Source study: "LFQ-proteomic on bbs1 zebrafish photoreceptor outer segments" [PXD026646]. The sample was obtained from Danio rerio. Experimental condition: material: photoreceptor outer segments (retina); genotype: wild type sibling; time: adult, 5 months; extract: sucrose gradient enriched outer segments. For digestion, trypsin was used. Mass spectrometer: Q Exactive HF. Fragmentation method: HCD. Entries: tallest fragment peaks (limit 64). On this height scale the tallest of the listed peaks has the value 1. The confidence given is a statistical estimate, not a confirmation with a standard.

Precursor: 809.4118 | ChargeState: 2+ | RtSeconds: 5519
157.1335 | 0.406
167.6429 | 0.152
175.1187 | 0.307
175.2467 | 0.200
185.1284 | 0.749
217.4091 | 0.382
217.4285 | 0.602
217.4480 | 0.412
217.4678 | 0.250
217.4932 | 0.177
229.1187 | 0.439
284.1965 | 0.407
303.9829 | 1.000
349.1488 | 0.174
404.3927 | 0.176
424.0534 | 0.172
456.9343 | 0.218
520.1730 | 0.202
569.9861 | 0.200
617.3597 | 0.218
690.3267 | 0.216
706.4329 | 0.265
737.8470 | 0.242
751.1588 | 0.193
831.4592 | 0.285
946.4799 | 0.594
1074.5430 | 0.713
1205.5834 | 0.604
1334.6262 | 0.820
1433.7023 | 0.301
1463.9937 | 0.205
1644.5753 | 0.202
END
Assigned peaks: {"y_1": 175.1187, "y_5": 617.3597, "y_7": 831.4592, "y_8": 946.4799, "y_9": 1074.5430, "y_10": 1205.5834, "y_11": 1334.6262, "y_12": 1433.7023, "b_2": 185.1284, "b_3": 284.1965, "a_2": 157.1335, "VE internal": 229.1187}
Candidates, best first:
* ALVEMQDDVSELLR (confidence 0.99)
Modified residues: none; Molecular formula: C68H116N18O25S; Theoretical neutral mass: 1616.8080 Da; Precursor mass error: +0.7 ppm; Backbone bonds with an ion: 8 of 13; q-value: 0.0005; Neutral mass: 1616.809 Da